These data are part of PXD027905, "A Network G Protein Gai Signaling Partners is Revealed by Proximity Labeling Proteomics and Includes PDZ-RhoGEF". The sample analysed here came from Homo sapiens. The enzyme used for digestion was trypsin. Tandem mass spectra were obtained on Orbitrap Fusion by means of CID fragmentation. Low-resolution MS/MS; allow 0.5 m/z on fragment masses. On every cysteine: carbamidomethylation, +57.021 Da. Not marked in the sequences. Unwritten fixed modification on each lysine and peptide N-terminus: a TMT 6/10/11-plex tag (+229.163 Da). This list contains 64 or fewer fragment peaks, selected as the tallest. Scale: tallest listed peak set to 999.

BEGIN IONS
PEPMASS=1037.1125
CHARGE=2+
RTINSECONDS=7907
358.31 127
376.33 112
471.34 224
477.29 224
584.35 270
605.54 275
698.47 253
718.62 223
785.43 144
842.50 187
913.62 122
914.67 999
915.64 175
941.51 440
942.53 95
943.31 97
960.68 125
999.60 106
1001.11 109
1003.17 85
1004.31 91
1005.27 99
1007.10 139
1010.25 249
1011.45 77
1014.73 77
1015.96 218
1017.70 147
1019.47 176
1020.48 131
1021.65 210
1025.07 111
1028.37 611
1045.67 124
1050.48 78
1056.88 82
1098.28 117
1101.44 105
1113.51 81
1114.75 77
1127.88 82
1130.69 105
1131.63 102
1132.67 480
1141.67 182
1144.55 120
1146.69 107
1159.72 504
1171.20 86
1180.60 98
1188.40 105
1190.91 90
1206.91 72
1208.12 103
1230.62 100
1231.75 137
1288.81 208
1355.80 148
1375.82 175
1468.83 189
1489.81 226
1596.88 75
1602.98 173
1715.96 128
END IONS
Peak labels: 914.67 is y_6, 1028.37 is p-H2O²⁺, 1159.72 is b_9, 1132.67 is y_8, 941.51 is b_7, 605.54 is y_3, 584.35 is b_3, 698.47 is b_4, 1489.81 is y_12, 477.29 is y_2, 471.34 is b_2, 718.62 is y_4, 1288.81 is y_10, 1468.83 is b_12, 842.50 is b_6, 1141.67 is b_9-H2O, 915.64 is y_6 isotope, 1375.82 is y_11, 1602.98 is y_13, 1355.80 is b_11, 785.43 is b_5, 1231.75 is y_9, 1715.96 is y_14, 358.31 is b_1 or y_1-H2O, 1045.67 is y_7, 913.62 is a_7, 376.33 is y_1, 942.53 is b_7 isotope, 1596.88 is b_13
Best match: QLLNSGVSMPVIQTK
Certainty: very strong
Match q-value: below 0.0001; Species: Homo sapiens; Precursor neutral mass: 2072.210 Da; Order not shown by the fragments: P10-V11